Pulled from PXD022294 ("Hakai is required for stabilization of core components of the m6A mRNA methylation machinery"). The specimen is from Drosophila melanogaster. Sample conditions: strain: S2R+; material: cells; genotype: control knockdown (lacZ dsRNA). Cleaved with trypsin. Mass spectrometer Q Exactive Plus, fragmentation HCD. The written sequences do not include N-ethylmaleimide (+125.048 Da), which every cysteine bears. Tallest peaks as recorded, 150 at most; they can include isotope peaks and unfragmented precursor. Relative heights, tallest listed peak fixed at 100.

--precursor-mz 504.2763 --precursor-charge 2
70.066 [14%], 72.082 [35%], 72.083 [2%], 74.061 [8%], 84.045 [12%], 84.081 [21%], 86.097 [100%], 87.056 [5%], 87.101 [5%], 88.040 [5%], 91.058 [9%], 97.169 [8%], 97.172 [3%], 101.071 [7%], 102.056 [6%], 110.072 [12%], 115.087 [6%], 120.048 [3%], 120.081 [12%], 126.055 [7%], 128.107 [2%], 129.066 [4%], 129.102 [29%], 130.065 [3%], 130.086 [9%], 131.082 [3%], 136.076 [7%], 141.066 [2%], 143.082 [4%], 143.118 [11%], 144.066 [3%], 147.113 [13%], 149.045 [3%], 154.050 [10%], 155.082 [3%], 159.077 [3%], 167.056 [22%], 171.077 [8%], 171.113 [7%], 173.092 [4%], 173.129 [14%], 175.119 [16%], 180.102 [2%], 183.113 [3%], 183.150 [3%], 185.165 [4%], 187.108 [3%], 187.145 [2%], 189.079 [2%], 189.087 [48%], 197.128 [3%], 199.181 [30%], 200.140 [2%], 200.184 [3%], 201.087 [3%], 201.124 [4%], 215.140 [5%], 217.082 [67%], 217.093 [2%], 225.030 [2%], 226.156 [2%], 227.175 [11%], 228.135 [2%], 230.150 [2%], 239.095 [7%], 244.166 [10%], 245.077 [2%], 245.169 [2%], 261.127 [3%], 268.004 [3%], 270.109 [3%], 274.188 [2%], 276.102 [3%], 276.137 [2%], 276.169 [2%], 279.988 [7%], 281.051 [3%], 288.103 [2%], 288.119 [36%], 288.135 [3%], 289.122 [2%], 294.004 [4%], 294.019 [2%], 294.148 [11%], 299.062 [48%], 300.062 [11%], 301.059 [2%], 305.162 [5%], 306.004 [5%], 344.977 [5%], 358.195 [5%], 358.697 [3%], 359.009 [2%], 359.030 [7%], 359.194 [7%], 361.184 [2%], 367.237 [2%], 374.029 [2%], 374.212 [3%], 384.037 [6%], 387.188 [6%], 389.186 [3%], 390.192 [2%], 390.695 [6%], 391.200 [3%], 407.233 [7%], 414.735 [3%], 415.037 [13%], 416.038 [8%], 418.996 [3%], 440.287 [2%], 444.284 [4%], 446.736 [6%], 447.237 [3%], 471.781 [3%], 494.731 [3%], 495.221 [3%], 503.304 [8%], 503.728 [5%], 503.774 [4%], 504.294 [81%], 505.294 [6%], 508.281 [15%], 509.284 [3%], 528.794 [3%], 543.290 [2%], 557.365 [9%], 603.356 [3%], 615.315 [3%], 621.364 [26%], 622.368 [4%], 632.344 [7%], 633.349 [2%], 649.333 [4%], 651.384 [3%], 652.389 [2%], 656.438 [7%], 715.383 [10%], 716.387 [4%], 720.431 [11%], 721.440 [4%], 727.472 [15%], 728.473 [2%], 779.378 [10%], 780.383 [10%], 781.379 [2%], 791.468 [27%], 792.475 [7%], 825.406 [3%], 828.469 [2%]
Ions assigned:
72.082 immonium V
74.061 immonium T
84.045 immonium E-H2O
84.081 immonium K-NH3
86.097 immonium L/I
87.101 immonium L/I iso1
102.056 immonium E
129.102 y1-H2O
130.086 y1-NH3
143.118 internal AV-CO
147.113 y1
171.113 internal AV
173.092 internal EA-CO
187.145 internal IT-CO
189.087 a2
197.128 internal IT-H2O
201.087 internal EA
215.140 internal IT
217.082 b2
230.150 y2-CH4SO
261.127 internal LM(+15.99)
270.109 b3-H2O
276.137 y2-H2O
288.119 b3
289.122 b3 iso1
294.148 y2
359.194 a4
387.188 b4
407.233 y3
444.284 y4-CH4SO
508.281 y4
509.284 y4 iso1
557.365 y5-CH4SO
603.356 y5-H2O
621.364 y5
622.368 y5 iso1
656.438 y6-CH4SO
720.431 y6
721.440 y6 iso1
727.472 y7-CH4SO
728.473 y7-CH4SO iso1
791.468 y7
792.475 y7 iso1
Plausible peptides:
#1 SEAVITLM(+15.99)K, 99%
Formula: C43H78N10O15S
Precursor error: +1.2 ppm
Matched intensity: 47%
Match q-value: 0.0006
Source protein: Integrator complex assembly factor Brat1 (Brat1, Q9VDE8)
Stretches of unproven order: S1-E2